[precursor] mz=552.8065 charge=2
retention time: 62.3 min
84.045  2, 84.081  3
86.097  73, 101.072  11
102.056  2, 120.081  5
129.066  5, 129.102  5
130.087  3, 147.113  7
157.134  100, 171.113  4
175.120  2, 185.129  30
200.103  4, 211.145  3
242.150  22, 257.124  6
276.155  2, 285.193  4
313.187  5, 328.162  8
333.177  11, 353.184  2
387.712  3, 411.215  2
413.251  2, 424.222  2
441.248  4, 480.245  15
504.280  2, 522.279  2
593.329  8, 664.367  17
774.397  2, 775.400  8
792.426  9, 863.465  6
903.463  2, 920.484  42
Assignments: 147.113 y1, 276.155 y2, 333.177 y3, 480.245 y4, 593.329 y5, 664.367 y6, 792.426 y7, 863.465 y8, 920.484 y9, 185.129 b2, 242.150 b3, 313.187 b4, 441.248 b5, 129.102 y1-H2O, 130.087 y1-NH3, 775.400 y7-NH3, 387.712 y7-H2O^2, 903.463 y9-NH3, 424.222 b5-NH3, 157.134 a2, 285.193 a4, 413.251 a5, 129.066 int(GA), 171.113 int(LG), 200.103 int(AQ), 257.124 int(GAQ), 328.162 int(GAQA), 84.045 Imm-E-H2O, 84.081 Imm-K-NH3, 86.097 Imm-L/I, 101.072 Imm-Q, 102.056 Imm-E, 120.081 Imm-F
Peptide call: ALGAQALFGEK
ID confidence: 0.50
Alternative assignments: AIGAQALFGEK [0.50]

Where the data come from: The sample was obtained from Paracoccus denitrificans PD1222. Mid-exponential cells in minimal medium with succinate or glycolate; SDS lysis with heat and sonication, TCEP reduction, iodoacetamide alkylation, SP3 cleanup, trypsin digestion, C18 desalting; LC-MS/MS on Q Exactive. Recorded for this sample: strain: PD1222; material: cells; time: mid-exponential phase; extract: SDS lysate, tryptic peptides (SP3). Proteolytic enzyme: trypsin. These spectra were measured on Q Exactive.